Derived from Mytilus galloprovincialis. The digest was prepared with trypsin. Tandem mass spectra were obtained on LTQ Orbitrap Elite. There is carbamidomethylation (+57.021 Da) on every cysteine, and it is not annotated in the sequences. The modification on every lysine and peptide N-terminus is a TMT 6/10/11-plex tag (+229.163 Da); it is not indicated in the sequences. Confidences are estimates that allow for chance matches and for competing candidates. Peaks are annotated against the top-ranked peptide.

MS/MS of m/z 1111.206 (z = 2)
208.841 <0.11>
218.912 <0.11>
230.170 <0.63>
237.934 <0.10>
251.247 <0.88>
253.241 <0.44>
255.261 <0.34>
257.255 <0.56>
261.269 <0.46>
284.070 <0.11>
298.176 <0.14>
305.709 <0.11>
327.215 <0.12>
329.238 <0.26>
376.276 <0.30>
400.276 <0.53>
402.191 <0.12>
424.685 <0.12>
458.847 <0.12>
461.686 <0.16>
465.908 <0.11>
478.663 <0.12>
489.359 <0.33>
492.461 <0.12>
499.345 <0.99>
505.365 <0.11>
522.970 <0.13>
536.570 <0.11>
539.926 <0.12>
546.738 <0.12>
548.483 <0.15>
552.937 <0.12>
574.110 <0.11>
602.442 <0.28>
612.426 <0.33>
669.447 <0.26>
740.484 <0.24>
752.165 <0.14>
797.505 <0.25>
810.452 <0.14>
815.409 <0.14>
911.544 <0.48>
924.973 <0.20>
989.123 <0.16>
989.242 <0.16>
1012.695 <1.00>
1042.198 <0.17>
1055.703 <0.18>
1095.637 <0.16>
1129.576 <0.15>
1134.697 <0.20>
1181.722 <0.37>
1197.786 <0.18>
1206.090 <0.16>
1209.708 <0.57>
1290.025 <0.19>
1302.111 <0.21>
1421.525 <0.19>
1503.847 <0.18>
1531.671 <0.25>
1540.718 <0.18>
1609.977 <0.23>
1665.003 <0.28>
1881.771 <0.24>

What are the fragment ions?
y1 +K	376.276
y2 +L	489.359
y3 +L	602.442
y7	1012.695
y15	1609.977
b1 +V	329.238
b2 +A	400.276
b3 +V	499.345
b4 +L	612.426
b5 +G	669.447
b6 +A	740.484
b7 +G	797.505
b9 +GG	911.544
b12 +IGQ	1209.708
a12	1181.722
internal PLS	298.176
tag ion	230.170

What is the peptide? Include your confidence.
VAVLGAGGGIGQPLSLLLK
Estimated probability: 0.99

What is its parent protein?
Malate dehydrogenase (MGAL_10B042068, A0A8B6C2Y2), residues 31 to 49.

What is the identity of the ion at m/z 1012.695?
m/z 1012.695 represents y7, namely the last 7 residues (PLSLLLK), charge 1+.

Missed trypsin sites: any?
It has none.